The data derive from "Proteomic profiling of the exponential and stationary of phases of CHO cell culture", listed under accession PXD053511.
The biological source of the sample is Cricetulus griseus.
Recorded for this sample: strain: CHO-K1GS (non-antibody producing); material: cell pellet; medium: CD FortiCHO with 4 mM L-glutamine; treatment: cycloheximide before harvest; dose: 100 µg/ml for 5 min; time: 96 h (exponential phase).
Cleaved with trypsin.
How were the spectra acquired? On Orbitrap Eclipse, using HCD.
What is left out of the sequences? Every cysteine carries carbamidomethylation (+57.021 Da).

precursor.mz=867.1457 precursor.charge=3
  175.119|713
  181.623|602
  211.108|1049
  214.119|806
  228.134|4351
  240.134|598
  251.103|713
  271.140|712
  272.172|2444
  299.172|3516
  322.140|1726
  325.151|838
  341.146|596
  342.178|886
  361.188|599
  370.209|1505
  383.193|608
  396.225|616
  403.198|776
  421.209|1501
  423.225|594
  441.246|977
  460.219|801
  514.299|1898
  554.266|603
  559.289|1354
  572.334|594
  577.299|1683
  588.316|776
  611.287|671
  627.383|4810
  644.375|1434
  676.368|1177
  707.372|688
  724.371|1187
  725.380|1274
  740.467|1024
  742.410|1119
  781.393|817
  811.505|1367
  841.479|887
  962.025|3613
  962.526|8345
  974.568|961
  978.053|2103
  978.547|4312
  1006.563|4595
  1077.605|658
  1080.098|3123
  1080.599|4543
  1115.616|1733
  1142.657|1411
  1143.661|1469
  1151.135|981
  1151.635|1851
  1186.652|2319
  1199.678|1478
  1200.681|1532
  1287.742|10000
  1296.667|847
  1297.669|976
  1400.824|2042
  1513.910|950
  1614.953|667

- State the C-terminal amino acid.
  It is arginine (R).

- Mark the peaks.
  175.12 y1, 211.11 b2-NH3, 214.12 internal-AAA, 228.13 b2, 271.14 internal-QAA, 272.17 y2, 299.17 b3, 341.15 internal-PDQ, 342.18 internal-QAAA, 361.19 internal-AAAF, 370.21 b4, 441.25 b5, 514.30 y4, 588.32 b6, 644.38 y11++, 725.38 y6-NH3, 742.41 y6, 841.48 y7, 978.05 y17++, 978.55 y8, 1006.56 y18++, 1077.61 y9, 1080.10 y19++, 1080.60 y19++ isotope, 1115.62 y20++, 1151.14 y21++, 1151.64 y21++ isotope, 1186.65 y22++, 1287.74 y11, 1400.82 y12, 1513.91 y13, 1614.95 y14

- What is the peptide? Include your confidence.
  1. VQAAAFGPDQTLLPLVHVLDLEPR - 0.98
Probably mixed in: SYAVVGVPPDIMGIGPAYAIPAALQK/3 at m/z 866.81, with 251.10 b2, 322.14 b3, 421.21 b4, 577.30 b6, 627.38 y6, 676.37 b7, 740.47 y7, 811.51 y8, 974.57 y9, 1142.66 y11, 1199.68 y12